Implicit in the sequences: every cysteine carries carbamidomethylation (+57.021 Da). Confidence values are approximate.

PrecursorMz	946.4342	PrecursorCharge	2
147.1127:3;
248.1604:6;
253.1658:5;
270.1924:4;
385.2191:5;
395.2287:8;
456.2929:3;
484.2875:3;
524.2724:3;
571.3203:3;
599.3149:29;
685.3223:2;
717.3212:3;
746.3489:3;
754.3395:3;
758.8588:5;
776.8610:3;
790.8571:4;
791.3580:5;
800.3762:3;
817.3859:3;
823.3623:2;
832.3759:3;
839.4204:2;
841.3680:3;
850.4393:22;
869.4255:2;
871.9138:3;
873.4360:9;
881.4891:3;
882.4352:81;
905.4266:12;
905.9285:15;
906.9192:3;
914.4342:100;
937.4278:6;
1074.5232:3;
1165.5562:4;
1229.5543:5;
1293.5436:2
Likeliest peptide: IRDVDM(ox)AKEMM(ox)EYTK
ID confidence: low, 55%
Other contenders: IRDVDM(ox)AKEM(ox)MEYTK (low, 45%)
Positional isomers that this scan does not fully resolve.
From protein: Flagellin (fla, L7VMT1) | Species: Thermoclostridium stercorarium
Ions assigned, assuming the first: y1 (147.1127); y2 (248.1604); y10 (1293.5436); b2 (270.1924); b3 (385.2191); b4 (484.2875); b5 (599.3149); b6 (746.3489); b7 (817.3859); b9 (1074.5232); y6-CH4SO (754.3395); y10-CH4SO (1229.5543); b2-NH3 (253.1658); b8-CH4SO (881.4891); a4 (456.2929); a5 (571.3203); precursor-CH4SO^2+ (914.4342); precursor-H2O^2+ (937.4278)

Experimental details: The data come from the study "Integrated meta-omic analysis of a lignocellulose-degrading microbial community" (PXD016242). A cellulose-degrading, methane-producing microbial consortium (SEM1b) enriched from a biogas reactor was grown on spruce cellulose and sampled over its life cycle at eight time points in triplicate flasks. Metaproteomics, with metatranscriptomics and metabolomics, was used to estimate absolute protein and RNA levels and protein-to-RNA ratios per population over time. Recorded for this sample: organism: SEM1b microbial consortium (Ruminiclostridium thermocellum, Coprothermobacter proteolyticus, Methanothermobacter thermautotrophicus and others); material: cells from culture; medium: spruce cellulose medium; time: 23 h. Digested with trypsin. Setup: Q Exactive, HCD.